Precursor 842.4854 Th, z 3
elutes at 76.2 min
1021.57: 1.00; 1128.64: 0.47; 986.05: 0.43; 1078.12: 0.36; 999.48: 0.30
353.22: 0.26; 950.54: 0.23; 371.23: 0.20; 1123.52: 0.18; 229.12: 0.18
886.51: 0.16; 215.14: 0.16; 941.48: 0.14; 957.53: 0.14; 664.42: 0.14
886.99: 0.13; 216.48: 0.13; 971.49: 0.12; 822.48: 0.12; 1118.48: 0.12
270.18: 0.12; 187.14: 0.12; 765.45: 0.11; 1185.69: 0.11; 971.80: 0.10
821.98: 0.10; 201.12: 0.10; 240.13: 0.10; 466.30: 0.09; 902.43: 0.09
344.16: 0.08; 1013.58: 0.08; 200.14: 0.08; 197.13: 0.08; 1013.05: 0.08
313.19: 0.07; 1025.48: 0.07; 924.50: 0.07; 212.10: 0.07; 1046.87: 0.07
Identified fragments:
* 664.42 = y(12)^2
* 765.45 = y(14)^2 +SD
* 821.98 = y(15)^2 +L
* 886.51 = y(16)^2 +E
* 950.54 = y(17)^2 +Q
* 986.05 = y(18)^2 +A
* 1021.57 = y(19)^2 +A
* 1078.12 = y(20)^2 +I
* 1128.64 = y(21)^2 +T
* 270.18 = b(3) +GVI
* 371.23 = b(4) +T
* 1013.05 = y(19)-17^2
* 353.22 = b(4)-18
* 466.30 = b(5)-18
* 187.14 = IT-28 internal
* 197.13 = IT-18 internal
* 201.12 = LS internal
* 215.14 = IT internal
* 822.48 = y(15)^2 M+1
Candidate peptides:
1. GVITIAAQELSDNRVITLSLAGRK [90%]
Formula: C109H193N33O35
Precursor mass error: +0.3 ppm
Intensity explained: 64%
Bond coverage: 9 of 23
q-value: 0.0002
Taxon: Mus musculus
Measured neutral mass: 2524.434 Da

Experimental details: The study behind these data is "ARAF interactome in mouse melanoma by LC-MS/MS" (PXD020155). Biological source: Mus musculus. Sample details: strain: NRAS-mutated mouse melanoma cells; material: cultured melanoma cells; medium: HAM F-12 with 10% fetal bovine serum; extract: anti-ARAF immunoprecipitation, on-bead tryptic digest. Enzyme: trypsin. The instrument was Q Exactive HF-X, and the fragmentation method was HCD.